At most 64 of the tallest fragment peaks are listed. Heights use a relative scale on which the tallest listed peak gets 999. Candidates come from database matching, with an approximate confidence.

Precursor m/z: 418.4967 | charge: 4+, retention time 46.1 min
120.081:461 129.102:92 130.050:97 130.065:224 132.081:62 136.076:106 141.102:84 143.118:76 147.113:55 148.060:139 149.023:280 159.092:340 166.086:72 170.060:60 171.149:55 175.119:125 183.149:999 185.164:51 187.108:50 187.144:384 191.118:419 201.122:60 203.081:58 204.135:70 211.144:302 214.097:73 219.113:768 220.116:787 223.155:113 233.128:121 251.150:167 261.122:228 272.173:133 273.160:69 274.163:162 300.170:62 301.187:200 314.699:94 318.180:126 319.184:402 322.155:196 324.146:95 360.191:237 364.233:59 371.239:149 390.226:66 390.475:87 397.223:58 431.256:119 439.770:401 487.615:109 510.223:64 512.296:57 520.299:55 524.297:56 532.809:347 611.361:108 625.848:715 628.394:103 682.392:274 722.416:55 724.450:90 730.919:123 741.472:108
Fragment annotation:
159.092  imm(W)
175.119  y1
183.149  a2
201.122  VT internal
211.144  b2
223.155  HI-CO internal
251.150  HI internal
272.173  y2
300.170  LW internal
314.699  y5^2
324.146  WH internal
371.239  y6^2
390.226  y12^4
390.475  y12^4 M+1
397.223  PLW internal
431.256  y7-NH3^2
439.770  y7^2
487.615  y11^3
510.223  WWH internal
512.296  y4-NH3
524.297  y8-NH3^2
532.809  y8^2
611.361  y5-NH3
625.848  y9^2
628.394  y5
682.392  y10^2
724.450  y6-NH3
730.919  y11^2
741.472  y6
Possible sequences:
1. LPPLWWHIVTRPR [confident, 99%]
Theoretical neutral mass: 1669.9569 Da
Precursor error: +0.5 ppm
Bond coverage: 10 of 12
Species: Mus musculus
Specificity: one end was not made by the enzyme

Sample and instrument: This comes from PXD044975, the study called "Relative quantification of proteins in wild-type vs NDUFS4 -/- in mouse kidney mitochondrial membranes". Sample from Mus musculus. Kidney mitochondrial membranes (20 µg) digested with trypsin in 0.5% deoxycholate for 48 h; deoxycholate removed by ethyl acetate extraction; nano C18 reverse-phase LC, 84 min gradient; Q Exactive Plus, HCD top-10 DDA, label-free. Digestion was done with trypsin. Fragmentation mode: HCD.